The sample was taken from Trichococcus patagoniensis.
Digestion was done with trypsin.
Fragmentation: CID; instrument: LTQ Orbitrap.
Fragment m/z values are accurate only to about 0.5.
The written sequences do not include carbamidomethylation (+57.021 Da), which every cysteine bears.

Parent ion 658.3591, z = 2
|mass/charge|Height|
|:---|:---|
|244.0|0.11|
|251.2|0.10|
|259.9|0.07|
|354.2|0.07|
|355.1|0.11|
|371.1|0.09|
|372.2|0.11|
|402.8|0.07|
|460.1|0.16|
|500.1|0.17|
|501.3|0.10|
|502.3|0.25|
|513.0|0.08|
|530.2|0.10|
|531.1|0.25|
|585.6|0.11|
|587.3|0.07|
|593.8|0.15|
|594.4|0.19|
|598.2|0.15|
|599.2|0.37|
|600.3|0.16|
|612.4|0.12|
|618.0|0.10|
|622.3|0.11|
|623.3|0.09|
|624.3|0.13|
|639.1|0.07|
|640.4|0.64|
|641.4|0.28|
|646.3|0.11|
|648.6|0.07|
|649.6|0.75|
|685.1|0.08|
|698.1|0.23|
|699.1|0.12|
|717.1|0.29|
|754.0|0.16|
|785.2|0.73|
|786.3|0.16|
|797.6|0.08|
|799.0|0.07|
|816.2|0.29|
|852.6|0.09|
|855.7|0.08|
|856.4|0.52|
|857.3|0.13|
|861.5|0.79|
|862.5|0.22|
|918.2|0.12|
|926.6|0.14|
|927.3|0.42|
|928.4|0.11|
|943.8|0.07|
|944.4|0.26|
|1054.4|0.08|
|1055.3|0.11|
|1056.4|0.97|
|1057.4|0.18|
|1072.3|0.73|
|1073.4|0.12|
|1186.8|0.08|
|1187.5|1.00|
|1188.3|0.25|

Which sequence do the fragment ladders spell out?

Neutral mass 1314.704 Da (precursor m/z 658.3591, 2+).

y ions, from the C-terminus, starting at water plus a proton (19.018):
y2 244.0: +225.0 = tentatively K/Q + P, order unknown
y3 372.2: +128.2 = K/Q
y4 500.1: +127.9 = K/Q
y5 599.2: +99.1 = V
y? 785.2: +186.0 = tentatively W, or A + D, or E + G, or S + V, order unknown
y? 856.4: +71.2 = A
y? 927.3: +70.9 = A
y? 1056.4: +129.1 = E
y? 1187.5: +131.1 = M
Step from the final y ion to the whole peptide (MH+): 128.2 = K/Q

For the b series, read from the N-terminus and start from a proton (1.007):
b2 259.9: +258.9 = tentatively C(+57.02) + V, or K/Q + M, order unknown
b4 460.1: +200.2 = tentatively A + E, or L/I + S, or T + V, order unknown
b5 531.1: +71.0 = A
b6 618.0: +86.9 = S
b7 717.1: +99.1 = V
b8 816.2: +99.1 = V
b9 944.4: +128.2 = K/Q
b10 1072.3: +127.9 = K/Q
Subtracting water and the last b ion from MH+: 225.4 = tentatively K/Q + P, order unknown

Result: (K/Q)MEAASVV(K/Q)(K/Q){225.0}, incomplete where a mass is shown.

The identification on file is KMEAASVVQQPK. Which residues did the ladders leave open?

225.0: PK, 225.148 by calculation
Calculated mass 1314.697 Da; observed 1314.704 Da.

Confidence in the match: almost certain, 99%
Annotated peaks: [(244.0, "y2 +PK"), (372.2, "y3 +Q"), (500.1, "y4 +Q"), (599.2, "y5 +V"), (785.2, "y7 +SV"), (856.4, "y8 +A"), (927.3, "y9 +A"), (1056.4, "y10 +E"), (1187.5, "y11 +M"), (594.4, "y11^2"), (259.9, "b2 +KM"), (460.1, "b4 +EA"), (531.1, "b5 +A"), (618.0, "b6 +S"), (717.1, "b7 +V"), (816.2, "b8 +V"), (944.4, "b9 +Q"), (1072.3, "b10 +Q"), (354.2, "y3-18"), (371.1, "b3-18"), (513.0, "b5-18"), (1054.4, "b10-18"), (1055.3, "b10-17"), (649.6, "parent-18^2"), (600.3, "y5 isotope"), (786.3, "y7 isotope"), (857.3, "y8 isotope"), (928.4, "y9 isotope"), (1057.4, "y10 isotope"), (1073.4, "b10 isotope"), (1188.3, "y11 isotope")]